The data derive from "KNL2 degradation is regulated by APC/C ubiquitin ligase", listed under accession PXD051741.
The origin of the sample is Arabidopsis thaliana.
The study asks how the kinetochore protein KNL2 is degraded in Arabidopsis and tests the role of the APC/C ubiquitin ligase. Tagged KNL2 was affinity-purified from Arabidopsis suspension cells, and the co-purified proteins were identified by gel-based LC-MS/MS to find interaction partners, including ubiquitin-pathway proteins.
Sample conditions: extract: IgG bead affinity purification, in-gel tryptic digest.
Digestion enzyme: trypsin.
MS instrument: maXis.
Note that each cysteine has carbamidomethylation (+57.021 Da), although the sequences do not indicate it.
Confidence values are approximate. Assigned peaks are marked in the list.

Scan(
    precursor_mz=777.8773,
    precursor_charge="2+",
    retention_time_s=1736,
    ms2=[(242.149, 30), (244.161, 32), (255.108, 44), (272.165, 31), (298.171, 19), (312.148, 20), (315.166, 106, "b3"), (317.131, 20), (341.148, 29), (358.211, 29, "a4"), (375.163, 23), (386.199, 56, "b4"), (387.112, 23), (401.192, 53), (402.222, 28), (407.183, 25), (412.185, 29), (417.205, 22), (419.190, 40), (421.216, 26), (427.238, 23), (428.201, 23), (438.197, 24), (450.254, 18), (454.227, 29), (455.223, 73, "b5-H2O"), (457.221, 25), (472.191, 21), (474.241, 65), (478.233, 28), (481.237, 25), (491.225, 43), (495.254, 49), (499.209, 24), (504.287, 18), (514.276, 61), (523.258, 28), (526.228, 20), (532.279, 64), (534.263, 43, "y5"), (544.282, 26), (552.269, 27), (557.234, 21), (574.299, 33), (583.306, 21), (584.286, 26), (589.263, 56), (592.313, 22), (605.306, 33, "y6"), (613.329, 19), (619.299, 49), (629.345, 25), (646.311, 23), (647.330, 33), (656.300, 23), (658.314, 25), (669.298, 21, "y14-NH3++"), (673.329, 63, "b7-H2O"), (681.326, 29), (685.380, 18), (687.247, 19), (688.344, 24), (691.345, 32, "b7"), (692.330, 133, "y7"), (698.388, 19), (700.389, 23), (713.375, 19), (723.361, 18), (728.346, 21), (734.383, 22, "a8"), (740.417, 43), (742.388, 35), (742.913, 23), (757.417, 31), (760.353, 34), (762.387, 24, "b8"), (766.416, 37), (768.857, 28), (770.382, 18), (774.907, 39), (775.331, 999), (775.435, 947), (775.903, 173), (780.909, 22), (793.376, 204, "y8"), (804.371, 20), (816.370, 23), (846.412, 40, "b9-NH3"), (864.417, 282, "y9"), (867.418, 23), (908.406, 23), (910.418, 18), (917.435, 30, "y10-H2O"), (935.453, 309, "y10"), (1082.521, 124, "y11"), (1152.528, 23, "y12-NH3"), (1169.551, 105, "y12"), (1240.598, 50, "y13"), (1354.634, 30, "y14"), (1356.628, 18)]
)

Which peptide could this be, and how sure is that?
SLNASFAATSANSASR
Probability correct: 99%

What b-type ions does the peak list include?
b3, b4, b7 and b8.

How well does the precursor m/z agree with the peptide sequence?
Using the theoretical m/z of 777.8790, one obtains an error of -2.2 ppm.